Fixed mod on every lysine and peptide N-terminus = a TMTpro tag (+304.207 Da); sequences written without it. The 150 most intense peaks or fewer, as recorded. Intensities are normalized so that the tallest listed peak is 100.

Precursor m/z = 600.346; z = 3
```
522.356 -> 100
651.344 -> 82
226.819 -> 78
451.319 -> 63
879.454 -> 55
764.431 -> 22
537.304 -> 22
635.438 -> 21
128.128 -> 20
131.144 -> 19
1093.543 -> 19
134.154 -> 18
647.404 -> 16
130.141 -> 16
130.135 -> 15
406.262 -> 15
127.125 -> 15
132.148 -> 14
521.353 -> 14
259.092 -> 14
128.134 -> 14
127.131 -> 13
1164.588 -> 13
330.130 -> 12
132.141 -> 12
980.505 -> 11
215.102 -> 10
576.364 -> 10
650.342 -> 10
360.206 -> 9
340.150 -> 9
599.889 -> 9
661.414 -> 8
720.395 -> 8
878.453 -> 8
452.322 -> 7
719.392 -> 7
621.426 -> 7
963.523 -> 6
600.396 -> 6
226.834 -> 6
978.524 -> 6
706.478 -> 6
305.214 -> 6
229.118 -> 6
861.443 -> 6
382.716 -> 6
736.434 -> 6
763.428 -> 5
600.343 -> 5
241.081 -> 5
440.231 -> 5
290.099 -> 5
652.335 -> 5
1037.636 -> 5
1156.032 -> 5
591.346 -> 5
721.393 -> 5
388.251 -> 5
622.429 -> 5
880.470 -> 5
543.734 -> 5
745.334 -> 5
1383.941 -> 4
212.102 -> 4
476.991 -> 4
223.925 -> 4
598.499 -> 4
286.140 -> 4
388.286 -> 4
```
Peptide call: TMNIDVDAIAK
Est. probability: 99%
Modifications: only the fixed ones
Chemical formula: C66[13C]14H137N15[15N]4O24S
Calculated monoisotopic mass: 1798.0156 Da
Share of listed intensity explained: 66%
Precursor neutral mass: 1798.016 Da
Order not fixed by the main ion series: none
Matched peaks: 127.125 tag reporter | 127.131 tag reporter | 128.128 tag reporter | 128.134 tag reporter | 130.135 tag reporter | 130.141 tag reporter | 131.144 tag reporter | 132.141 tag reporter | 132.148 tag reporter | 134.154 tag reporter | 215.102 int(DV) | 229.118 int(ID) | 286.140 int(VDA) | 305.214 whole tag | 330.130 int(DVD) | 406.262 b1+ | 451.319 y1+ | 452.322 y1+ iso1 | 522.356 y2+ | 537.304 b2+ | 600.343 prec+++ | 635.438 y3+ | 651.344 b3+ | 706.478 y4+ | 736.434 a4+ | 764.431 b4+ | 861.443 b5-H2O+ | 879.454 b5+ | 978.524 b6+ | 1093.543 b7+ | 1164.588 b8+

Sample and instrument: The sample was taken from Bdellovibrio bacteriovorus HD100. Sample details: strain: HD100 and K-12 MG1655; material: cell pellet; genotype: wild type; medium: Ca/HEPES buffer. Digestion protease: trypsin. Source instrument: Orbitrap Fusion Lumos.